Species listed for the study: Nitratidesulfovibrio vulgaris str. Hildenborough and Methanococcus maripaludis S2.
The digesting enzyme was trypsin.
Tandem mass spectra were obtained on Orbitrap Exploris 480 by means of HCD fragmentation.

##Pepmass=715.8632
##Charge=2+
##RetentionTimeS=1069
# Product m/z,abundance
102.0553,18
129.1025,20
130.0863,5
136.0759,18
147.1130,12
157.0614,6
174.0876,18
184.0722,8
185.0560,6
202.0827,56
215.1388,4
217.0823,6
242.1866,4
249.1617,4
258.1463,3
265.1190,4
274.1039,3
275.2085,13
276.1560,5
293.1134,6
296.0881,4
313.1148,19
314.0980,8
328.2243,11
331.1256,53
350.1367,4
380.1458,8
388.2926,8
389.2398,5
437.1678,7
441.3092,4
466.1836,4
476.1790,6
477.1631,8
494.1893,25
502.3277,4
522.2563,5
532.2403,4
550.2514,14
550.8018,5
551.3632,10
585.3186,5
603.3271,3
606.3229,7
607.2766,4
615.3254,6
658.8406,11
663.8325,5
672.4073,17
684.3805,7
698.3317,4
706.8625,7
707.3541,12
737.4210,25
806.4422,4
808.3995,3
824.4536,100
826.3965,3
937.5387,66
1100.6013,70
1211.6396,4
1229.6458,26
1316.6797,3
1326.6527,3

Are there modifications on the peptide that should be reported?
No, none.

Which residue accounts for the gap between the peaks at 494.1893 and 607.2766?
The interval measures 113.0873 and matches leucine or isoleucine (L/I), residue mass 113.0841.

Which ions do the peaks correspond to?
147.1130 -> y1 | 275.2085 -> y2 | 388.2926 -> y3 | 737.4210 -> y6 | 824.4536 -> y7 | 937.5387 -> y8 | 1100.6013 -> y9 | 550.8018 -> y9^2 | 1229.6458 -> y10 | 615.3254 -> y10^2 | 1316.6797 -> y11 | 658.8406 -> y11^2 | 202.0827 -> b2 | 331.1256 -> b3 | 494.1893 -> b4 | 607.2766 -> b5 | 129.1025 -> y1-H2O | 130.0863 -> y1-NH3 | 806.4422 -> y7-H2O | 1211.6396 -> y10-H2O | 606.3229 -> y10-H2O^2 | 184.0722 -> b2-H2O | 185.0560 -> b2-NH3 | 313.1148 -> b3-H2O | 314.0980 -> b3-NH3 | 476.1790 -> b4-H2O | 477.1631 -> b4-NH3 | 174.0876 -> a2 | 706.8625 -> precursor-H2O^2 | 707.3541 -> precursor-NH3^2 | 217.0823 -> int SE | 242.1866 -> int LK | 258.1463 -> int ISG | 265.1190 -> int EY-CO | 274.1039 -> int SGE | 293.1134 -> int EY | 350.1367 -> int GEY | 380.1458 -> int SEY | 437.1678 -> int SGEY | 102.0553 -> Imm-E | 136.0759 -> Imm-Y

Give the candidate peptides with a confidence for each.
NSEYISGEYLKK
Chance of being right: 99%

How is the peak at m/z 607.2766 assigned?
m/z 607.2766 is assigned as b5, that is, the first 5 residues (NSEYI), charge 1+.

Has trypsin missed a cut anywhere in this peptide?
1, C-terminal to K11.